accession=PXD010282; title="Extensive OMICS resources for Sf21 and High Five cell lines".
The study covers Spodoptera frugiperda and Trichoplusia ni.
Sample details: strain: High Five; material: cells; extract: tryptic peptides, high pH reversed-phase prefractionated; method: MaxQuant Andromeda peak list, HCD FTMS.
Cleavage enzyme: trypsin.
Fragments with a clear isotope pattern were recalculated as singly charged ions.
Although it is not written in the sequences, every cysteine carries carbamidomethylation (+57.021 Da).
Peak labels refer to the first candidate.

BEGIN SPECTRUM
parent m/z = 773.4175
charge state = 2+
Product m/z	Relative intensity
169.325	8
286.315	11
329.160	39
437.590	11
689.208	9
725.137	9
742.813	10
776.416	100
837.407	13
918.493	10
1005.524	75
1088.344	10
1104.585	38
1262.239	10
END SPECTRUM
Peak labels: 776.42 y7; 918.49 y9; 1005.52 y10; 1104.59 y11; 329.16 b3
Interpretation: AWALVSAAPPAHAQR
Estimated probability: 90%
Modified residues: none | Elemental formula: C70H108N22O18 | Calculated monoisotopic mass: 1544.8212 Da | Error: -0.5 ppm | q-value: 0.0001 | Precursor neutral mass: 1544.820 Da | Order taken from the database: A1-A3, P9-R15